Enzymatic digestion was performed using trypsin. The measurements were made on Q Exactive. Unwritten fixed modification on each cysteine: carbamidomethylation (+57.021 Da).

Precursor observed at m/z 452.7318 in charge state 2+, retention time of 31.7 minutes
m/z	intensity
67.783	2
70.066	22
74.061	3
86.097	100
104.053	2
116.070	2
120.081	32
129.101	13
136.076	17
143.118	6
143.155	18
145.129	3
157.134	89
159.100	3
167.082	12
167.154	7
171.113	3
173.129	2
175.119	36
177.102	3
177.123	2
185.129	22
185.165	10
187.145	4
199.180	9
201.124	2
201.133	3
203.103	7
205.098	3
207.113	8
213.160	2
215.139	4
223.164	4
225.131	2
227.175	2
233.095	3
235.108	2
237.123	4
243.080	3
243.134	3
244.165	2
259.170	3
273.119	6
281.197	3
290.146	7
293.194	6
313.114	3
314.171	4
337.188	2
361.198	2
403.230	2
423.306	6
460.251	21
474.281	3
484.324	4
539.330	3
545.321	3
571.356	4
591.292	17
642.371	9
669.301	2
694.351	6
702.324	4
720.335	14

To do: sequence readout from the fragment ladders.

The precursor at m/z 452.7318, charge 2+, has a neutral mass of 903.449 Da.

y ladder from the C-terminus, baseline water + proton = 19.018:
y1 175.119: +156.101 = R
y2 290.146: +115.027 = D
y3 403.230: +113.084 = L/I
y4 460.251: +57.021 = G
y5 591.292: +131.041 = M
y6 720.335: +129.043 = E
From the last y ion to the intact peptide (MH+): 184.12 = perhaps A + L/I (order unknown)

b ladder (N-terminus first), start = proton (1.007):
b2 185.129: +184.122 = perhaps A + L/I (order unknown)
b3 314.171: +129.042 = E

Combined: <184.122>EMGLDR. These steps give only the mass of each gap. I and L are not distinguished.

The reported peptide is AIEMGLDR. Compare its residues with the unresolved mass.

Gap 184.122 -> AI (184.121)
Calculated mass 903.448 Da; observed 903.449 Da.

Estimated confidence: 99%
Annotation: 86.097 (L/I immonium), 104.053 (M immonium), 143.118 (int GL-CO), 157.134 (a(2)), 171.113 (int GL), 175.119 (y(1)), 185.129 (b(2)), 215.139 (int IE-CO), 243.134 (int IE), 273.119 (y(2)-NH3), 290.146 (y(2)), 314.171 (b(3)), 403.230 (y(3)), 460.251 (y(4)), 591.292 (y(5)), 702.324 (y(6)-H2O), 720.335 (y(6))